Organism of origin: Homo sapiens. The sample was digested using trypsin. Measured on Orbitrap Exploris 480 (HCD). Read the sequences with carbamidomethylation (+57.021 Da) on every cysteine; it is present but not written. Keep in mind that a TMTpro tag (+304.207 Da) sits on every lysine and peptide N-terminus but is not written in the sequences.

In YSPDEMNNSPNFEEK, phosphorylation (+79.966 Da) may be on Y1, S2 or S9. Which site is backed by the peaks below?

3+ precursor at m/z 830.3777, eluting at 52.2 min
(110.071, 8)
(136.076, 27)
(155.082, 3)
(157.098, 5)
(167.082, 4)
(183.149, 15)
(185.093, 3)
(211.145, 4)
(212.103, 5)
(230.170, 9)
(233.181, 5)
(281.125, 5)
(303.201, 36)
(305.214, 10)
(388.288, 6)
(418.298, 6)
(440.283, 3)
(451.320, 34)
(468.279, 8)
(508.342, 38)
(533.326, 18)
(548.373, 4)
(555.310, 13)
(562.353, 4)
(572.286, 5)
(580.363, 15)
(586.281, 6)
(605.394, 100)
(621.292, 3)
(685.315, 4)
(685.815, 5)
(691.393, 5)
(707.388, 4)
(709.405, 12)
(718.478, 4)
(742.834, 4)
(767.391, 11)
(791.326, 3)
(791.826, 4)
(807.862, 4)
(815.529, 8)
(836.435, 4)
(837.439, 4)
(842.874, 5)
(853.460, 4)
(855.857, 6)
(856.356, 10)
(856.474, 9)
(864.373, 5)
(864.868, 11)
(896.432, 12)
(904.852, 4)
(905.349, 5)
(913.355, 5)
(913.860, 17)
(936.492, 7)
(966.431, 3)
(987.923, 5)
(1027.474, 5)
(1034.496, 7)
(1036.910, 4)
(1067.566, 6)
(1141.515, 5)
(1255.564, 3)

Site assignment: S9 (YSPDEMNNS[Phospho]PNFEEK). b2 at 555.310, b4 at 767.391 and b5 at 896.432 can be matched with the modification on S9, but not with it on S2. b2 at 555.310, b4 at 767.391 and b5 at 896.432 can be explained by S9 but not by Y1.

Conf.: 0.99
Identified fragments:
  451.32 y1
  580.36 y2
  709.41 y3
  856.47 y4
  1067.57 y6
  468.28 b1
  555.31 b2
  767.39 b4
  896.43 b5
  1027.47 b6
  1141.52 b7
  1255.56 b8
  562.35 y2-H2O
  691.39 y3-H2O
  440.28 a1
  136.08 immonium Y
  305.21 tag ion